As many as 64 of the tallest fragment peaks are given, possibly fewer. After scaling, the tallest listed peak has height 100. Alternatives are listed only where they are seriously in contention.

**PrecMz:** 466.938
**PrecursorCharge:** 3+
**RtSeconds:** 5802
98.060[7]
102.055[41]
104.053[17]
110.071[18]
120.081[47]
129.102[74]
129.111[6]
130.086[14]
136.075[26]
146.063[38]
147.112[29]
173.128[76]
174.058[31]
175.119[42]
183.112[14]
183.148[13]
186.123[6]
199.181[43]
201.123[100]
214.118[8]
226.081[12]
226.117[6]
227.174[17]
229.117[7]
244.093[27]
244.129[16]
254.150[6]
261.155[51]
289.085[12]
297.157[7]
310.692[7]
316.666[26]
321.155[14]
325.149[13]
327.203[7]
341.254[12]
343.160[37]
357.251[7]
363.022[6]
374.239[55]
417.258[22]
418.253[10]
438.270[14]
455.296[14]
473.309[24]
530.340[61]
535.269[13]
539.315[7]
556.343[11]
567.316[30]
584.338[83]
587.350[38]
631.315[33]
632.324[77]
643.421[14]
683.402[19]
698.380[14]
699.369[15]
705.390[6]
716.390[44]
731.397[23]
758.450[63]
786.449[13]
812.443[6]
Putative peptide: KLVNEVENVLNK (confidence 0.99)
Molecular formula: C61H107N17O20
Calculated monoisotopic mass: 1397.7878 Da
Bond coverage: 9 of 11
From protein: Serine/threonine-protein kinase GIN4 (GIN4, Q12263)
Location: 1125-1136
Species: Saccharomyces cerevisiae
Residues the ladder does not order: K1-V3
Explained peaks:
imm E	102.055
y1-H2O	129.102
y1-NH3	130.086
y1	147.112
y2-NH3	244.129
y2	261.155
int VNE-H2O	325.149
int LVN	327.203
b3	341.254
int VNE	343.160
y3	374.239
b4-NH3	438.270
b4	455.296
y4	473.309
a5	556.343
b5-NH3	567.316
b5	584.338
y5	587.350
b6	683.402
y6-H2O	698.380
y6-NH3	699.369
y6	716.390
b7	812.443

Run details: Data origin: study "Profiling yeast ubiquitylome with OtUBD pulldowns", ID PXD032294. The sample comes from Saccharomyces cerevisiae. The proteins had been digested by trypsin. Instrument for these spectra: Q Exactive.